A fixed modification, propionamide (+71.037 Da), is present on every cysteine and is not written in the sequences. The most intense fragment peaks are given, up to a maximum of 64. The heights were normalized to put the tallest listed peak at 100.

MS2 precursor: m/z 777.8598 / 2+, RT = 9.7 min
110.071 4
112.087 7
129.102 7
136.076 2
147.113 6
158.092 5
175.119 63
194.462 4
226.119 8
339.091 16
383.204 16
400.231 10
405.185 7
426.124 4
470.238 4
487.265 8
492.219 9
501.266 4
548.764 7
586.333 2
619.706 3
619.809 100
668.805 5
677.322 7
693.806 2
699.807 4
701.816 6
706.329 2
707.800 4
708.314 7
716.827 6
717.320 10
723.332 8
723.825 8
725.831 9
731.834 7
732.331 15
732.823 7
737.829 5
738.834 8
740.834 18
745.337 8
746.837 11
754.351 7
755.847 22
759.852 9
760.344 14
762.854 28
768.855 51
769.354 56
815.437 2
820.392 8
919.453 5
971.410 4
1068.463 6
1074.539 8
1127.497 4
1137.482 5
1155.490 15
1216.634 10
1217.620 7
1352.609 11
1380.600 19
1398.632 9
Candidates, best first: {"GSGDSSQVTQVSPQR and a sodium ion in place of a proton (+21.982 Da), position not fixed by the fragments": "90%"}
From protein: Integrin beta-3 (ITGB3, P05106); Position in protein: 99-113; Species: Homo sapiens
Assigned peaks:
110.071 4 none
112.087 7 imm. R-NH3
129.102 7 none
136.076 2 none
147.113 6 none
158.092 5 y1-NH3+
175.119 63 y1+
194.462 4 none
226.119 8 int. PQ
339.091 16 b4+
383.204 16 y3-NH3+
400.231 10 y3+
405.185 7 none
426.124 4 b5+
470.238 4 y4-NH3+
487.265 8 y4+
492.219 9 none
501.266 4 none
548.764 7 none
586.333 2 y5+
619.706 3 none
619.809 100 none
668.805 5 y12-NH3++
677.322 7 y12++
693.806 2 none
699.807 4 none
701.816 6 none
706.329 2 none
707.800 4 none
708.314 7 none
716.827 6 none
717.320 10 none
723.332 8 none
723.825 8 none
725.831 9 none
731.834 7 none
732.331 15 none
732.823 7 none
737.829 5 none
738.834 8 none
740.834 18 y14-NH3++
745.337 8 none
746.837 11 none
754.351 7 none
755.847 22 none
759.852 9 none
760.344 14 none
762.854 28 none
768.855 51 parent-H2O++
769.354 56 parent-NH3++
815.437 2 y7+
820.392 8 none
919.453 5 none
971.410 4 none
1068.463 6 b11+
1074.539 8 none
1127.497 4 a12+
1137.482 5 b12-H2O+
1155.490 15 b12+
1216.634 10 y11+
1217.620 7 none
1352.609 11 a14+
1380.600 19 b14+
1398.632 9 none

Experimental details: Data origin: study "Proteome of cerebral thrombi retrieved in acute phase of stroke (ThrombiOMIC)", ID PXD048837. Sample organism: Homo sapiens. Conditions of this sample: material: cerebral thrombus; clinical group: acute ischemic stroke with large vessel occlusion; treatment: mechanical thrombectomy; extract: gel portion 130-40 kDa, in-gel tryptic digest. Proteins were subjected to digestion with trypsin. Which instrument and fragmentation? Q Exactive and HCD.